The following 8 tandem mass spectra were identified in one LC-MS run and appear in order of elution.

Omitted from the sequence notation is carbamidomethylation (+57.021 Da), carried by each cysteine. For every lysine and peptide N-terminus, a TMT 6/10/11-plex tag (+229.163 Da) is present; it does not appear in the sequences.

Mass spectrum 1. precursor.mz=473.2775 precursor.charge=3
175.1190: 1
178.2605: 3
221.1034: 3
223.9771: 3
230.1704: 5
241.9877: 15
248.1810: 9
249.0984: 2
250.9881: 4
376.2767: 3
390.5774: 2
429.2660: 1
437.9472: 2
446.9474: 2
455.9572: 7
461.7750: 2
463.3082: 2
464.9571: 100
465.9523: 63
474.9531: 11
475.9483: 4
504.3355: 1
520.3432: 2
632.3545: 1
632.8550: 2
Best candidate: RQAAEEQK
Chance of being right: 0.90
Matched intensity: 4%; Observed mass: 1416.811 Da
Ions assigned:
* 376.2767 = y1
* 504.3355 = y2
* 230.1704 = tag ion

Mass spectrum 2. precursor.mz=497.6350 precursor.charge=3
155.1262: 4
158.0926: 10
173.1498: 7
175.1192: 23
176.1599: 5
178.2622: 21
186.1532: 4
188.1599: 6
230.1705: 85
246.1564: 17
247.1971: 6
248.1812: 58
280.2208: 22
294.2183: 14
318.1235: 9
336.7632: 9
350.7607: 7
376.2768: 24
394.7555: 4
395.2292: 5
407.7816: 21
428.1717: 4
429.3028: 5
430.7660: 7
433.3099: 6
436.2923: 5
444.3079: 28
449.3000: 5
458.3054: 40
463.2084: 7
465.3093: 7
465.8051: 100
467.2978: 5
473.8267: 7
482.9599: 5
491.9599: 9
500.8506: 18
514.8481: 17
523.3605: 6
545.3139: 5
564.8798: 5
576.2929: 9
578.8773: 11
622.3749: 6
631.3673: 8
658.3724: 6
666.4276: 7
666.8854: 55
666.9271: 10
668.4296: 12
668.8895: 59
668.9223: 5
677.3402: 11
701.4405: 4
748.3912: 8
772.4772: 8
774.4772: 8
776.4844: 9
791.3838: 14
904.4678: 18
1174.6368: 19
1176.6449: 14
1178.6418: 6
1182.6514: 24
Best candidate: KLNTIQCR
Chance of being right: 0.99
Matched intensity: 32%; Protein's organism: Cricetulus griseus; Observed mass: 1489.883 Da
Ions assigned:
* 175.1192 = y1
* 463.2084 = y3
* 576.2929 = y4
* 677.3402 = y5
* 791.3838 = y6
* 904.4678 = y7
* 294.2183 = b1++
* 350.7607 = b2++
* 407.7816 = b3++
* 458.3054 = b4++
* 514.8481 = b5++
* 578.8773 = b6++
* 158.0926 = y1-NH3
* 318.1235 = y2-NH3
* 449.3000 = b4-H2O++
* 491.9599 = precursor-NH3+++
* 230.1705 = tag ion

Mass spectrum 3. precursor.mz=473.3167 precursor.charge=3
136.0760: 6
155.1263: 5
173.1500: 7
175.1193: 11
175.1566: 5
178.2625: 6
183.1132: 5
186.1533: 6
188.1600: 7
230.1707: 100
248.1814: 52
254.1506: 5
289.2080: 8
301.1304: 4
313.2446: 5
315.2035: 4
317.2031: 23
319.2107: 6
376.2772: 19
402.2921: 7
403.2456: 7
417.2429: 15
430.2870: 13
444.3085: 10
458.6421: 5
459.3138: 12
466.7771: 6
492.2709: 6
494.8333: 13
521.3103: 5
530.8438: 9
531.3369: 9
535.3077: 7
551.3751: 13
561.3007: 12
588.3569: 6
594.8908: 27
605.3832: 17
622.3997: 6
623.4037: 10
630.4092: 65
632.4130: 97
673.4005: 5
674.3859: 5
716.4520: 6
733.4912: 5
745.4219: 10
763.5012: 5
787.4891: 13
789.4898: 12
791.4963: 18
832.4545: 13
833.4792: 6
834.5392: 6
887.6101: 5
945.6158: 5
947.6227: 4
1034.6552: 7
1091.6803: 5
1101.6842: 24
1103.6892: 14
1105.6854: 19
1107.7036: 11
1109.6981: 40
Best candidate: SLTGKPK
Chance of being right: 0.90
Matched intensity: 26%; Observed mass: 1416.928 Da
Ions assigned:
* 376.2772 = y1
* 887.6101 = y4
* 444.3085 = y4++
* 494.8333 = y5++
* 551.3751 = y6++
* 317.2031 = b1
* 430.2870 = b2
* 531.3369 = b3
* 588.3569 = b4
* 945.6158 = b5
* 289.2080 = a1
* 402.2921 = a2
* 230.1707 = tag ion

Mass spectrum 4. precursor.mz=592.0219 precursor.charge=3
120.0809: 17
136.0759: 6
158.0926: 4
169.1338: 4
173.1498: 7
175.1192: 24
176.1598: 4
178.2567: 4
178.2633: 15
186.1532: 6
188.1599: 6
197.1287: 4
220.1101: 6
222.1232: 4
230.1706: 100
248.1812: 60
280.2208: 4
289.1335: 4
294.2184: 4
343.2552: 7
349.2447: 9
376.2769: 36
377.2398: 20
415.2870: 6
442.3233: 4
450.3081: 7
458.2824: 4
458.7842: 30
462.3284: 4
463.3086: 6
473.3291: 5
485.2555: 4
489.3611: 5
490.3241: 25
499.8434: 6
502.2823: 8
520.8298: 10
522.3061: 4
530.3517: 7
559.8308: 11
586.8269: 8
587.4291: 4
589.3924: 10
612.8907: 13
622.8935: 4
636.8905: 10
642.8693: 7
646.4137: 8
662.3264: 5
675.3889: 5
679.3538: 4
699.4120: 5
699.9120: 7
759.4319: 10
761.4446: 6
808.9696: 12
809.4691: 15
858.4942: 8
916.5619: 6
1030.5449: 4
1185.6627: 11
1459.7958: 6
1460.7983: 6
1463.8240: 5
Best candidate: FLVGPDGKPVMR
Chance of being right: 0.99
Matched intensity: 47%; Observed mass: 1773.044 Da
Ions assigned:
* 175.1192 = y1
* 502.2823 = y4
* 916.5619 = y6
* 458.7842 = y6++
* 1185.6627 = y9
* 642.8693 = y10++
* 699.4120 = y11++
* 377.2398 = b1
* 490.3241 = b2
* 589.3924 = b3
* 646.4137 = b4
* 858.4942 = b6
* 636.8905 = b8++
* 158.0926 = y1-NH3
* 289.1335 = y2-NH3
* 485.2555 = y4-NH3
* 349.2447 = a1
* 462.3284 = a2
* 120.0809 = imm. F
* 230.1706 = tag ion
* 699.9120 = y11++ iso1

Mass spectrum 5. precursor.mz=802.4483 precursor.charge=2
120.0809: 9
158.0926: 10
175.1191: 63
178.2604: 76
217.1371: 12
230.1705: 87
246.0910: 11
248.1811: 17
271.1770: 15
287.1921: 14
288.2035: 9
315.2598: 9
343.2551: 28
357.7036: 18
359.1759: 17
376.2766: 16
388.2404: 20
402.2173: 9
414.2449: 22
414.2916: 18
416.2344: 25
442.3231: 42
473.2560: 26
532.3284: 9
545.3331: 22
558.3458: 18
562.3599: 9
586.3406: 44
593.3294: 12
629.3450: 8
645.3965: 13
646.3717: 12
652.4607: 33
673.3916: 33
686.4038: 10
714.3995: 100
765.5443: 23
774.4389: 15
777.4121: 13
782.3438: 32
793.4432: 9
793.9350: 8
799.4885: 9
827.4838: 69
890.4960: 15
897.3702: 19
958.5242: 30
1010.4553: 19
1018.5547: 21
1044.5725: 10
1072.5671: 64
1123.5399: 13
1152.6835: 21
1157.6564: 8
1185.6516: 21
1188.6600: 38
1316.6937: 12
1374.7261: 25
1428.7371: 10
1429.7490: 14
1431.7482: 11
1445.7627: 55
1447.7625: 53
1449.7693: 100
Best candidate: GEGLQLMNLMLR
Chance of being right: 0.99
Matched intensity: 51%; Protein's organism: Cricetulus griseus; Observed mass: 1602.882 Da
Ions assigned:
* 175.1191 = y1
* 288.2035 = y2
* 532.3284 = y4
* 646.3717 = y5
* 777.4121 = y6
* 890.4960 = y7
* 1018.5547 = y8
* 1188.6600 = y10
* 287.1921 = b1
* 416.2344 = b2
* 473.2560 = b3
* 586.3406 = b4
* 714.3995 = b5
* 827.4838 = b6
* 958.5242 = b7
* 1072.5671 = b8
* 1185.6516 = b9
* 1316.6937 = b10
* 158.0926 = y1-NH3
* 271.1770 = y2-NH3
* 402.2173 = y3-NH3
* 629.3450 = y5-NH3
* 388.2404 = a2
* 558.3458 = a4
* 686.4038 = a5
* 799.4885 = a6
* 1044.5725 = a8
* 1157.6564 = a9
* 793.4432 = precursor-H2O++
* 793.9350 = precursor-NH3++
* 246.0910 = internal MN
* 359.1759 = internal LMN
* 230.1705 = tag ion

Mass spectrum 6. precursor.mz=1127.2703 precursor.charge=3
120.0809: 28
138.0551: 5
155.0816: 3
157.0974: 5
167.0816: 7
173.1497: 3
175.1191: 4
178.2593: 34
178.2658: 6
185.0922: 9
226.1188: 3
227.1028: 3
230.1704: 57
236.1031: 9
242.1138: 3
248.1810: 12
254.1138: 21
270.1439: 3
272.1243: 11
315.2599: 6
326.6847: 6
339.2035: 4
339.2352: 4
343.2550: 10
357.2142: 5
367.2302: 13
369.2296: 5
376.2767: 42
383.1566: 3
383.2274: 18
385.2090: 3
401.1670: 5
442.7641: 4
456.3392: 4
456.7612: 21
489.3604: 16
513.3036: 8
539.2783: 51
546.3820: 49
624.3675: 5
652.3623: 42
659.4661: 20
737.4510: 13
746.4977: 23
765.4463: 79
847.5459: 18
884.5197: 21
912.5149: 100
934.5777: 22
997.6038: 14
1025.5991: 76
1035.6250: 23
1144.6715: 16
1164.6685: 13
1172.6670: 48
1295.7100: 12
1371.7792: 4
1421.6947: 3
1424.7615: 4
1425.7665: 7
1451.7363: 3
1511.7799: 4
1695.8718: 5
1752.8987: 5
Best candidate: HGDLLFLFPSSLAGPSSEMETSTSLGLK
Chance of being right: 0.99
Matched intensity: 89%; Observed mass: 3378.789 Da
Ions assigned:
* 376.2767 = y1
* 489.3604 = y2
* 546.3820 = y3
* 659.4661 = y4
* 746.4977 = y5
* 847.5459 = y6
* 934.5777 = y7
* 1035.6250 = y8
* 1164.6685 = y9
* 1295.7100 = y10
* 1424.7615 = y11
* 1511.7799 = y12
* 1695.8718 = y14
* 1752.8987 = y15
* 367.2302 = b1
* 539.2783 = b3
* 270.1439 = b3++
* 652.3623 = b4
* 326.6847 = b4++
* 765.4463 = b5
* 383.2274 = b5++
* 912.5149 = b6
* 456.7612 = b6++
* 1025.5991 = b7
* 513.3036 = b7++
* 1172.6670 = b8
* 1425.7665 = b11-H2O
* 339.2352 = a1
* 624.3675 = a4
* 737.4510 = a5
* 884.5197 = a6
* 997.6038 = a7
* 1144.6715 = a8
* 155.0816 = internal GP
* 157.0974 = internal PS-CO
* 167.0816 = internal PS-H2O
* 185.0922 = internal PS
* 226.1188 = internal AGP
* 242.1138 = internal GPS
* 254.1138 = internal PSS-H2O
* 272.1243 = internal PSS
* 339.2035 = internal LAGP
* 385.2090 = internal PSSL
* 401.1670 = internal PSSE
* 120.0809 = imm. F
* 230.1704 = tag ion

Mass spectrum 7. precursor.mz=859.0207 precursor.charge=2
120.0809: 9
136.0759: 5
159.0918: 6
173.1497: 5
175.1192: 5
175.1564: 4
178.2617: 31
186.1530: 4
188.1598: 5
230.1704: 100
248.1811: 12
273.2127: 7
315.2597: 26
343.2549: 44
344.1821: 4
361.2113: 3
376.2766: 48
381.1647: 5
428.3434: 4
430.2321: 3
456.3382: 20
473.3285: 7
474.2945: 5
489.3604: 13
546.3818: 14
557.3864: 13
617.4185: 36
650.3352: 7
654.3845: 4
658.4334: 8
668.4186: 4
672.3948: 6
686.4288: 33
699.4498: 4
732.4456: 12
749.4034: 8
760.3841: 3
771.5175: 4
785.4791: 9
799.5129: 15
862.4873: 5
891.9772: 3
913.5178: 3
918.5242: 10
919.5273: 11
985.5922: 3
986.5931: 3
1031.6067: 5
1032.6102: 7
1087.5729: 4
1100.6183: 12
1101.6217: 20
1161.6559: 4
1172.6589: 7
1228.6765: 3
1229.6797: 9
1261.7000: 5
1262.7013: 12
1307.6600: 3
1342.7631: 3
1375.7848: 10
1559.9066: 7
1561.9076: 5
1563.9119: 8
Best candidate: IITELWDAGIK
Chance of being right: 0.99
Matched intensity: 63%; Observed mass: 1716.027 Da
Ions assigned:
* 376.2766 = y1
* 489.3604 = y2
* 546.3818 = y3
* 617.4185 = y4
* 732.4456 = y5
* 918.5242 = y6
* 1031.6067 = y7
* 1261.7000 = y9
* 343.2549 = b1
* 456.3382 = b2
* 557.3864 = b3
* 686.4288 = b4
* 799.5129 = b5
* 985.5922 = b6
* 1100.6183 = b7
* 1228.6765 = b9
* 668.4186 = b4-H2O
* 315.2597 = a1
* 428.3434 = a2
* 658.4334 = a4
* 771.5175 = a5
* 344.1821 = internal ITE
* 159.0918 = imm. W
* 230.1704 = tag ion
* 919.5273 = y6 iso1
* 986.5931 = b6 iso1
Probably mixed in: MLPTIIADNAGYDSADLVAQLR (3+), giving y1 175.1192, b2 474.2945, b4 672.3948, y6 699.4498, b5 785.4791, y10 1087.5729, y12 1307.6600

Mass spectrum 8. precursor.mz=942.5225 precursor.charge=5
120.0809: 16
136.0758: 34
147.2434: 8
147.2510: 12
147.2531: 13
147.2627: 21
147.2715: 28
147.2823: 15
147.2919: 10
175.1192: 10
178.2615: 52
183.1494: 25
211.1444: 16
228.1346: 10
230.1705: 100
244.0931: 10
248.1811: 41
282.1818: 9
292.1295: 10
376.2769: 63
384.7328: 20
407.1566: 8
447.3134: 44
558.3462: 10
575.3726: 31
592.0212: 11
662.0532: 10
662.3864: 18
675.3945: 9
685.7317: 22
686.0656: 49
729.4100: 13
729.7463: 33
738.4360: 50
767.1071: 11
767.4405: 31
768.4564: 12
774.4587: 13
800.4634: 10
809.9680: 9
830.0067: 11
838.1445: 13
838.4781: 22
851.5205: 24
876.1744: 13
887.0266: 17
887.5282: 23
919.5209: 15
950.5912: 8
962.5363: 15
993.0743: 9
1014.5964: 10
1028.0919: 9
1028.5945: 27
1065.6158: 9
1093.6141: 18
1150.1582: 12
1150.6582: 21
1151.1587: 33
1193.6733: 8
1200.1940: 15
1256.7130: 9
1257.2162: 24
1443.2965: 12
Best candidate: RVPADTFTALKNPNAMLVNLEEPLASTYQDVLYQAK
Chance of being right: 0.90
Matched intensity: 59%; Observed mass: 4707.576 Da
Ions assigned:
* 376.2769 = y1
* 447.3134 = y2
* 575.3726 = y3
* 738.4360 = y4
* 851.5205 = y5
* 950.5912 = y6
* 1065.6158 = y7
* 1193.6733 = y8
* 768.4564 = b5
* 384.7328 = b5++
* 830.0067 = b11++
* 887.0266 = b12++
* 662.0532 = b14+++
* 1028.0919 = b15++
* 685.7317 = b15+++
* 1093.6141 = b16++
* 1150.1582 = b17++
* 767.1071 = b17+++
* 1256.7130 = b19++
* 838.1445 = b19+++
* 558.3462 = y3-NH3
* 282.1818 = internal PLA
* 407.1566 = internal YQD
* 120.0809 = imm. F
* 136.0758 = imm. Y
* 230.1705 = tag ion
* 662.3864 = b14+++ iso1
* 686.0656 = b15+++ iso1
* 838.4781 = b19+++ iso1
* 887.5282 = b12++ iso1
* 1150.6582 = b17++ iso1
* 1151.1587 = b17++ iso2
* 1257.2162 = b19++ iso1

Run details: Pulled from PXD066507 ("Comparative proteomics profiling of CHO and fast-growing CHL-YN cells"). The sample was sourced from Cricetulus griseus. Experimental condition: tmt channels: CHO-K1-IgG cells, CHL-YN-IgG cells, lung tissue (triplicates); fraction: 24. Digestion of the proteins employed trypsin. Fragmentation was carried out by HCD, with Orbitrap Fusion Lumos as the instrument.